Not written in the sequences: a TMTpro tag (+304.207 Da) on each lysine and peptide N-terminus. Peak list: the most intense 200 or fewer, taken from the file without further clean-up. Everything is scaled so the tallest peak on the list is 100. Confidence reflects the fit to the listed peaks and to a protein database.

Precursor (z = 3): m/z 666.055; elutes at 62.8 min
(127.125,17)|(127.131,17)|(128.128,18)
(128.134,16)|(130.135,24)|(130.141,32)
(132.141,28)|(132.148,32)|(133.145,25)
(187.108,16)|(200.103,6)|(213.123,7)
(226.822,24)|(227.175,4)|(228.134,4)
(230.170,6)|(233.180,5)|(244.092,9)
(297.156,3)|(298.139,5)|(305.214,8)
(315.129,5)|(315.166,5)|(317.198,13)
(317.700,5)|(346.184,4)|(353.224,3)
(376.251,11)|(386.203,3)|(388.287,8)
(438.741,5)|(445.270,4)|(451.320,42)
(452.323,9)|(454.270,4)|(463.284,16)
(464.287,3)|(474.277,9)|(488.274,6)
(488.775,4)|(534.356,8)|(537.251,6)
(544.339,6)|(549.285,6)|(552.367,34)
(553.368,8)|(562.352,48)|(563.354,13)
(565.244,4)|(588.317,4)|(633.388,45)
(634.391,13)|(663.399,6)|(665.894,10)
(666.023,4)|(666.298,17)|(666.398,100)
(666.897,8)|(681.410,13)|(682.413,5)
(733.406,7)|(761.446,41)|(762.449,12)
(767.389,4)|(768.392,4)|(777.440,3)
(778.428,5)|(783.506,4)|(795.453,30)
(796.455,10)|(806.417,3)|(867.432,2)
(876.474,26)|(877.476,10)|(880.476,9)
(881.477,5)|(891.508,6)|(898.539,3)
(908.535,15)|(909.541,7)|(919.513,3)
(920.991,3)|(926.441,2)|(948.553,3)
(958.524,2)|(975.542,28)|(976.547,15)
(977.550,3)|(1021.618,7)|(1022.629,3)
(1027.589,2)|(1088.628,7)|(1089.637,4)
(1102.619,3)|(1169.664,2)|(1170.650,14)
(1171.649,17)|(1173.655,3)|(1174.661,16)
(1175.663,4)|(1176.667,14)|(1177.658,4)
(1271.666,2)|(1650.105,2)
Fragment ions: 451.32 -> y1 +K, 552.37 -> y2 +T, 681.41 -> y3 +E, 795.45 -> y4 +N, 908.54 -> y5 +L, 1021.62 -> y6 +I, 376.25 -> b1 +A, 463.28 -> b2 +S, 562.35 -> b3 +V, 633.39 -> b4 +A, 761.45 -> b5 +Q, 876.47 -> b6 +N[+0.9840], 975.54 -> b7 +V, 1088.63 -> b8 +I, 663.40 -> y3-H2O, 777.44 -> y4-H2O, 778.43 -> y4-NH3, 891.51 -> y5-NH3, 445.27 -> b2-H2O, 544.34 -> b3-H2O, 958.52 -> b7-NH3, 534.36 -> a3, 187.11 -> internal SV, 200.10 -> internal AQ, 227.18 -> internal IL, 228.13 -> internal LN, 244.09 -> internal QN[+0.9840], 315.13 -> internal AQN[+0.9840], 386.20 -> internal SVAQ, 305.21 -> tag ion, 127.13 -> reporter ion, 127.13 -> reporter ion, 128.13 -> reporter ion, 128.13 -> reporter ion, 130.14 -> reporter ion, 130.14 -> reporter ion, 132.14 -> reporter ion, 132.15 -> reporter ion, 133.15 -> reporter ion, 452.32 -> y1 isotope, 464.29 -> b2 isotope, 553.37 -> y2 isotope, 563.35 -> b3 isotope, 634.39 -> b4 isotope, 682.41 -> y3 isotope, 762.45 -> b5 isotope, 796.46 -> y4 isotope, 877.48 -> b6 isotope, 909.54 -> y5 isotope, 976.55 -> b7 isotope, 977.55 -> b7 2nd isotope, 1022.63 -> y6 isotope, 1089.64 -> b8 isotope
Assignment: ASVAQN[+0.9840]VILNETK [98%]
Matched intensity: 66%; Cleavages seen: 12 of 12; Protein: Major outer membrane protein (Bd0427, Q6MQN4); Residues: 286-298; Species: Bdellovibrio bacteriovorus

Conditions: The peptides result from digestion with trypsin. Spectra were acquired on Orbitrap Fusion Lumos.